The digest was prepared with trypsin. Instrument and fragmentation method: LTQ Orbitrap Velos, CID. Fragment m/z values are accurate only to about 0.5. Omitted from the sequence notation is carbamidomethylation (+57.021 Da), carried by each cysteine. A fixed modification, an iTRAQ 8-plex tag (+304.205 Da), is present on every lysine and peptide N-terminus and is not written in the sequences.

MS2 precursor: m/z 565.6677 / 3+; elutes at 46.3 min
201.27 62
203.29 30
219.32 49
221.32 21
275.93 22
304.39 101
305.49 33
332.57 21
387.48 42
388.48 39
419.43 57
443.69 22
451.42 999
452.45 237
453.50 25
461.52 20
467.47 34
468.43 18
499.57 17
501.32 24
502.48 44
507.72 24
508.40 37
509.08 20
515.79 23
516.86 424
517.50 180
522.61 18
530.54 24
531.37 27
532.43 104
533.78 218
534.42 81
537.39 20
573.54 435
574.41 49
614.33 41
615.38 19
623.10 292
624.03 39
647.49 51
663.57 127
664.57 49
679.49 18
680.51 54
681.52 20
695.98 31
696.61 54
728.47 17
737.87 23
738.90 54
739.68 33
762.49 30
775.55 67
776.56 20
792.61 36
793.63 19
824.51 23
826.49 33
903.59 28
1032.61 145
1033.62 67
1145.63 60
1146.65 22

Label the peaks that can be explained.
b1 419.43, y1 451.42, b6++ 516.86, b2 532.43, b7++ 573.54, b8++ 623.10, b3 647.49, y3 663.57, y3 isotope 664.57, b4 775.55, b4 isotope 776.56, y4 792.61, y4 isotope 793.63, b5 903.59, b6 1032.61, b6 isotope 1033.62, b7 1145.63, b7 isotope 1146.65

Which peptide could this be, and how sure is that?
#1 NLDQQELVK - 99%

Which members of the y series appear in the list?
y1, y3 and y4.

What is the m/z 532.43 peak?
The peak at m/z 532.43 is the ion b2, which here means the first 2 residues (NL), charge 1+.

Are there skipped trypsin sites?
None.